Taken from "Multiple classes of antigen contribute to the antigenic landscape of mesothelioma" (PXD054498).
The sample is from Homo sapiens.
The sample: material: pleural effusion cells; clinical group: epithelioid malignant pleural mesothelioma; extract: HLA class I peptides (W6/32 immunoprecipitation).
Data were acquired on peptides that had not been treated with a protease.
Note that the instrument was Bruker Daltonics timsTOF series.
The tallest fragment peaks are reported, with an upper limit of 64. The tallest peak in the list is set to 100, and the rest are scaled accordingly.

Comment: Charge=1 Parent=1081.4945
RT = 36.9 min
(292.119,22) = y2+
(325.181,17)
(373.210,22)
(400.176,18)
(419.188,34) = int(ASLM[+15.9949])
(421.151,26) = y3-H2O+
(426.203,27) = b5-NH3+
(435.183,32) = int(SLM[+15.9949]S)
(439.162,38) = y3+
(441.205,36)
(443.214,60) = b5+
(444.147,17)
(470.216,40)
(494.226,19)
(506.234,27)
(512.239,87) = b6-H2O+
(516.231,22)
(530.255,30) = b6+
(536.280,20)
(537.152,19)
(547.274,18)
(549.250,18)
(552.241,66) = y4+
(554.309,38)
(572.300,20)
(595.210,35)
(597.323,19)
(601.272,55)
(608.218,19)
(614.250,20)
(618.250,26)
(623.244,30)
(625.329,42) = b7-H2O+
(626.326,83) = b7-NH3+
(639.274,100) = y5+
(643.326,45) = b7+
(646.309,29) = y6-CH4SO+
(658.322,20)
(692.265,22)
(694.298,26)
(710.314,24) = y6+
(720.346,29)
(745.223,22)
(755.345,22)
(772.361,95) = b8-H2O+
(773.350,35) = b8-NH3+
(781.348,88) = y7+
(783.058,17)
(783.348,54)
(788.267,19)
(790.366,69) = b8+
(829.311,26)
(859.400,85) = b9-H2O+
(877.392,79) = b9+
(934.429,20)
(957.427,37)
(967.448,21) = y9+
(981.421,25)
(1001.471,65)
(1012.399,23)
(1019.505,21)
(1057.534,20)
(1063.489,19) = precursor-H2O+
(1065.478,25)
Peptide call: NSVAASLM[+15.9949]SW, probability 0.99
Modifications: oxidation on M8 | Backbone bonds with an ion: 8 of 9 | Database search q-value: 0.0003 | Protein match: Interferon alpha-inducible protein 6 (IFI6, P09912) | Location: 69-78 | Precursor neutral mass: 1080.487 Da | Residues the ladder does not order: S2-V3